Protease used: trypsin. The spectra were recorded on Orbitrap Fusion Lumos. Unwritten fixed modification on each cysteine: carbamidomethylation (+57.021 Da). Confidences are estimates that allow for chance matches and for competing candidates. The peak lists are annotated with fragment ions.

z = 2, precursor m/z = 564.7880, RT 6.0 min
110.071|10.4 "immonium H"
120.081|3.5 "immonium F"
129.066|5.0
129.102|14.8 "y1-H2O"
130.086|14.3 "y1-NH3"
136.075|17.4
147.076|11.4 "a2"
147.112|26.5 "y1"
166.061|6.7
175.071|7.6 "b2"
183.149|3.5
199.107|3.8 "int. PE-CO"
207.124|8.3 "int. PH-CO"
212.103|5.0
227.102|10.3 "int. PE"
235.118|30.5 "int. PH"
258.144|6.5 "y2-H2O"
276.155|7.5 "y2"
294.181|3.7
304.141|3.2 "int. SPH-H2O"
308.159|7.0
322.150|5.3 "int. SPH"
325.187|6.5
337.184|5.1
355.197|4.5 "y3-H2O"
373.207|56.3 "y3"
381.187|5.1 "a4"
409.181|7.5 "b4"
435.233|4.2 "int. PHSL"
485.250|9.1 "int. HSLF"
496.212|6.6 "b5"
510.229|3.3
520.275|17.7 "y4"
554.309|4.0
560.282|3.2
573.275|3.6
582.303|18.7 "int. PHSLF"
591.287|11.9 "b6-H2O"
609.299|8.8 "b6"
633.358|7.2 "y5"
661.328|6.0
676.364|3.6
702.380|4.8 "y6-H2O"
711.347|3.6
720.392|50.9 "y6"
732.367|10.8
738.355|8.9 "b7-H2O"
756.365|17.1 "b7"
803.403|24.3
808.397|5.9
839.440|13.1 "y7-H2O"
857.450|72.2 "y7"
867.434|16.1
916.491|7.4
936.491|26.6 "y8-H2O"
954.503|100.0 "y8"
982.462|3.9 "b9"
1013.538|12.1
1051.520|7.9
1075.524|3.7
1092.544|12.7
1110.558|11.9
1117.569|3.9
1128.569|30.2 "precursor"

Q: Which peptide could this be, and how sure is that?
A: SSPHSLFPEK
P(correct): 0.99

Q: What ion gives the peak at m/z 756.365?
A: m/z 756.365 = b7; the first 7 residues (SSPHSLF), charge 1+.

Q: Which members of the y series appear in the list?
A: y1, y2, y3, y4, y5, y6, y7 and y8.